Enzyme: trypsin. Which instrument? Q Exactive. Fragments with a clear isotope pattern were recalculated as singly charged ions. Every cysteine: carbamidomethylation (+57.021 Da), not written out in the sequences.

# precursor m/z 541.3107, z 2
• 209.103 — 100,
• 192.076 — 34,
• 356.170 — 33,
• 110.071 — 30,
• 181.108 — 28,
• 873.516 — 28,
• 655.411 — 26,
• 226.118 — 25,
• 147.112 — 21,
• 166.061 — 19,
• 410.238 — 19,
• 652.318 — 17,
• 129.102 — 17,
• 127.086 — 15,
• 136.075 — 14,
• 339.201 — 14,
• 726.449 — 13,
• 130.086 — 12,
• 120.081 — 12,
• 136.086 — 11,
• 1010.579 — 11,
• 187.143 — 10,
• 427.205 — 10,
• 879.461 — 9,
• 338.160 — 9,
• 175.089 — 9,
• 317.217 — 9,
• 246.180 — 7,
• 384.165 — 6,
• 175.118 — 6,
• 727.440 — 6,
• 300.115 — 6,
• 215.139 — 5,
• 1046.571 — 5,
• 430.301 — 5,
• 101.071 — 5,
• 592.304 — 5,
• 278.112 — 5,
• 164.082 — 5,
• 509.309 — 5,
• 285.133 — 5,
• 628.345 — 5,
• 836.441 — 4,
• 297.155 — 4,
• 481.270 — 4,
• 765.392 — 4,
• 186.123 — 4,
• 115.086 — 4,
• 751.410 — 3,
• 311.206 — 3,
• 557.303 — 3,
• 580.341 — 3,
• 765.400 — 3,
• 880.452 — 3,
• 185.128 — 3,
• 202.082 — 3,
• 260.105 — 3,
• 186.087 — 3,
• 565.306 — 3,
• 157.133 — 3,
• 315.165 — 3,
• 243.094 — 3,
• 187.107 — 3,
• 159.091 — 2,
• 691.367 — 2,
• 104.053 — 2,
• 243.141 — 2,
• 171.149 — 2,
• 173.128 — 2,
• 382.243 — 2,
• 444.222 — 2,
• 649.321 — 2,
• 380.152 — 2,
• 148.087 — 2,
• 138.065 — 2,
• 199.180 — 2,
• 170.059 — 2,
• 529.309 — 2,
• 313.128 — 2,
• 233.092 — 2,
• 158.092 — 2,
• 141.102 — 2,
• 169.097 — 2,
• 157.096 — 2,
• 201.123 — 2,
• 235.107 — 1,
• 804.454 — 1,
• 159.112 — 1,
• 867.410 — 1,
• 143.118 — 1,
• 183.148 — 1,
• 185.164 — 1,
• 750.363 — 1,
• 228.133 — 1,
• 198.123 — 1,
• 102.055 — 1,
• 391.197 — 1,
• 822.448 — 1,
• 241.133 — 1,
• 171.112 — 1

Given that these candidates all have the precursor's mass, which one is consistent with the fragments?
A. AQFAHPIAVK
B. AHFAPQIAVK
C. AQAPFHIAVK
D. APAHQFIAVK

Answer: B

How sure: very strong
What each peak is: {"immonium Q": 101.07, "immonium H": 110.07, "immonium F": 120.08, "y1-H2O+": 129.10, "y1-NH3+": 130.09, "internal AP-CO": 141.10, "internal AV-CO": 143.12, "y1+": 147.11, "internal IA-CO": 157.13, "internal AP": 169.10, "internal AV": 171.11, "a2+": 181.11, "internal IA": 185.13, "internal PQ-CO": 198.12, "b2+": 209.10, "internal PQ": 226.12, "y2+": 246.18, "internal HF": 285.13, "internal APQ": 297.16, "y3+": 317.22, "b3-H2O+": 338.16, "internal PQI": 339.20, "b3+": 356.17, "internal APQI": 410.24, "b4+": 427.21, "y4+": 430.30, "internal FAPQ": 444.22, "internal PQIAV": 509.31, "b6+": 652.32, "y6+": 655.41, "y7+": 726.45, "b7+": 765.40, "b8+": 836.44, "y8+": 873.52, "y9+": 1010.58}